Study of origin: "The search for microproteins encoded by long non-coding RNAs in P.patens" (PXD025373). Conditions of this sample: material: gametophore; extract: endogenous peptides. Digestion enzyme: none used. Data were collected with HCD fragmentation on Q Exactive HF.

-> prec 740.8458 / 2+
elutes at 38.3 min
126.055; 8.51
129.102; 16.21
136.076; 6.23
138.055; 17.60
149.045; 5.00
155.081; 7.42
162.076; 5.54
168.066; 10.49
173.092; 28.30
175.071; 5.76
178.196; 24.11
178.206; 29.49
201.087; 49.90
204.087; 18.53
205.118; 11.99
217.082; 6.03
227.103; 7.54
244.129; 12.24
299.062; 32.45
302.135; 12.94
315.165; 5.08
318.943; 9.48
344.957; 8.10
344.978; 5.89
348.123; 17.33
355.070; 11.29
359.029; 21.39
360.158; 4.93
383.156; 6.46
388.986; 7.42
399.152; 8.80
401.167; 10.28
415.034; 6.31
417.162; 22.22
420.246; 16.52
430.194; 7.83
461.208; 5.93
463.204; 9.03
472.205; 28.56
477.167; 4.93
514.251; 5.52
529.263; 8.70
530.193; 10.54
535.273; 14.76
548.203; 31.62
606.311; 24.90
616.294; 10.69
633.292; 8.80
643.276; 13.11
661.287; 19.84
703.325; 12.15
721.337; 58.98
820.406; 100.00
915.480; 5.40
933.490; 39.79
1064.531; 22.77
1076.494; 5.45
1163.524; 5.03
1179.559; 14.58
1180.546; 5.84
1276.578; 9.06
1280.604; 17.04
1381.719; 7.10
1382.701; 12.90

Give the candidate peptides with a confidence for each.
1. AETDMIVDADKSSV [99%]

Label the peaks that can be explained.
205.118 = y2, 420.246 = y4, 535.273 = y5, 606.311 = y6, 721.337 = y7, 820.406 = y8, 933.490 = y9, 1064.531 = y10, 1179.559 = y11, 1280.604 = y12, 201.087 = b2, 302.135 = b3, 417.162 = b4, 548.203 = b5, 661.287 = b6, 1276.578 = b12, 703.325 = y7-H2O, 915.480 = y9-H2O, 399.152 = b4-H2O, 530.193 = b5-H2O, 643.276 = b6-H2O, 173.092 = a2, 633.292 = a6, 175.071 = internal SS, 217.082 = internal TD, 244.129 = internal DK, 315.165 = internal ADK, 348.123 = internal TDM, 360.158 = internal DMI, 401.167 = internal VDAD, 430.194 = internal DADK, 461.208 = internal TDMI, 477.167 = internal ETDM

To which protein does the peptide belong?
UspA domain-containing protein (LOC112278649, A0A2K1L0G9), residues 203 to 216.

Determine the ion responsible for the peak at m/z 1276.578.
The m/z 1276.578 peak is b12, meaning the first 12 residues (AETDMIVDADKS), charge 1+.